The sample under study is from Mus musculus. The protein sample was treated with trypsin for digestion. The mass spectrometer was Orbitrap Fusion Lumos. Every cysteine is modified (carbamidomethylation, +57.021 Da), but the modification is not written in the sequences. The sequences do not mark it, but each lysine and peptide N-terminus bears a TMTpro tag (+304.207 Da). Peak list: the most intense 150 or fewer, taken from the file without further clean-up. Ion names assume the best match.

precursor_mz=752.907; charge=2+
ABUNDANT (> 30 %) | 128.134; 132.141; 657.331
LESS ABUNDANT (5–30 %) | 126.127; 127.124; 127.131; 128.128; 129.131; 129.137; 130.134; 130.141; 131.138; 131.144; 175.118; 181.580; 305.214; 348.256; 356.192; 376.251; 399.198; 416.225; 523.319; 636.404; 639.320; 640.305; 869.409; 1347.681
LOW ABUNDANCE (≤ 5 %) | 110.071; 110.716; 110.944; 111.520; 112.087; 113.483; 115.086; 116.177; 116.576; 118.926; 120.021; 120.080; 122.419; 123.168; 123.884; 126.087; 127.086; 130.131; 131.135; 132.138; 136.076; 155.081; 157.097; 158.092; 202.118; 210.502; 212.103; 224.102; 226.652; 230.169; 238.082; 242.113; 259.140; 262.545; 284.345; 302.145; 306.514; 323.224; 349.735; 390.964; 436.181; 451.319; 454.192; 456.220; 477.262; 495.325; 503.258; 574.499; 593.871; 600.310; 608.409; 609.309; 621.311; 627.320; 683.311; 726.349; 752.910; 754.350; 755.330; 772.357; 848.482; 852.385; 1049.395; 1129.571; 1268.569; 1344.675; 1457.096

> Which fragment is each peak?
175.118 y1, 416.225 y4, 503.258 y5, 600.310 y6, 657.331 y7, 772.357 y8, 869.409 y9, 1129.571 y11, 376.251 b1, 523.319 b2, 636.404 b3, 848.482 b5, 158.092 y1-NH3, 302.145 y3-NH3, 399.198 y4-NH3, 639.320 y7-H2O, 640.305 y7-NH3, 755.330 y8-NH3, 852.385 y9-NH3, 348.256 a1, 495.325 a2, 608.409 a3, 752.910 prec(2+), 127.086 int GP-CO, 155.081 int GP, 224.102 int GPS-H2O, 242.113 int GPS, 454.192 int PN[Deamidated]GPS, 112.087 Imm-R-NH3, 120.080 Imm-F, 305.214 tag ion, 126.127 reporter ion, 127.124 reporter ion, 127.131 reporter ion, 128.128 reporter ion, 128.134 reporter ion, 129.131 reporter ion, 129.137 reporter ion, 130.131 reporter ion, 130.134 reporter ion, 130.141 reporter ion, 131.135 reporter ion, 131.138 reporter ion, 131.144 reporter ion, 132.138 reporter ion, 132.141 reporter ion

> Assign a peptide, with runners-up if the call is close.
AFLPN[Deamidated]GPSPGSR (confidence 0.99)

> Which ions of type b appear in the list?
b1, b2, b3 and b5.

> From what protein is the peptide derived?
Putative phospholipase B-like 2 (Plbd2, Q3TCN2), residues 390 to 401.